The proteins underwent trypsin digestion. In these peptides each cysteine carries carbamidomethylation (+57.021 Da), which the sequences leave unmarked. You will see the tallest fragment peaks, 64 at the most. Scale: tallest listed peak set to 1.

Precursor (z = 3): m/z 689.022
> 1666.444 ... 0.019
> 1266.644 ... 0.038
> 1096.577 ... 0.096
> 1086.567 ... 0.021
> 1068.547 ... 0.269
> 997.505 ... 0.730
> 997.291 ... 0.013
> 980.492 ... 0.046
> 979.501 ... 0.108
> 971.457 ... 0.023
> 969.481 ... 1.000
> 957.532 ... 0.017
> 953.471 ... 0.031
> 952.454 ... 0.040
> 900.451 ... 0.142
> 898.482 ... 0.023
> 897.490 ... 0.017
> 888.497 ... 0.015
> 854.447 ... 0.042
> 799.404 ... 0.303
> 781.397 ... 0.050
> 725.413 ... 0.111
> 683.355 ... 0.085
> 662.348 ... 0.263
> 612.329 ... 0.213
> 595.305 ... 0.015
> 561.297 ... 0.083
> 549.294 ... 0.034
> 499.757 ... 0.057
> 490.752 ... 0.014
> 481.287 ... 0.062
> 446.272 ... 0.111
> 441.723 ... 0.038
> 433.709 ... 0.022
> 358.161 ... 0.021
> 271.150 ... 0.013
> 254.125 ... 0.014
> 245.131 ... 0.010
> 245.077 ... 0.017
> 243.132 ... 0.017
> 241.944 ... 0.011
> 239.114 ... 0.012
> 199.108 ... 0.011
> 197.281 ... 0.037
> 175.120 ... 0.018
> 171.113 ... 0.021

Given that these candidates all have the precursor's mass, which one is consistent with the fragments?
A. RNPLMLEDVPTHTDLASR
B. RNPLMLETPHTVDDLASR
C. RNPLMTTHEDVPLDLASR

Answer A: RNPLMLEDVPTHTDLASR. Number of matched b and y ions: 16 for A, 9 for B and 6 for C.

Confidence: firm, 99%
Annotation:
m/z 175.120: y1
m/z 446.272: y4
m/z 561.297: y5
m/z 662.348: y6
m/z 799.404: y7
m/z 900.451: y8
m/z 997.505: y9
m/z 1096.577: y10
m/z 271.150: b2
m/z 481.287: b4
m/z 612.329: b5
m/z 725.413: b6
m/z 854.447: b7
m/z 969.481: b8
m/z 1068.547: b9
m/z 1266.644: b11
m/z 781.397: y7-H2O
m/z 441.723: y8-H2O^2
m/z 979.501: y9-H2O
m/z 254.125: b2-NH3
m/z 595.305: b5-NH3
m/z 952.454: b8-NH3
m/z 171.113: internal PT-CO
m/z 199.108: internal PT
m/z 239.114: internal TH
m/z 243.132: internal LE
m/z 245.077: internal ED
m/z 245.131: internal LM
m/z 358.161: internal LED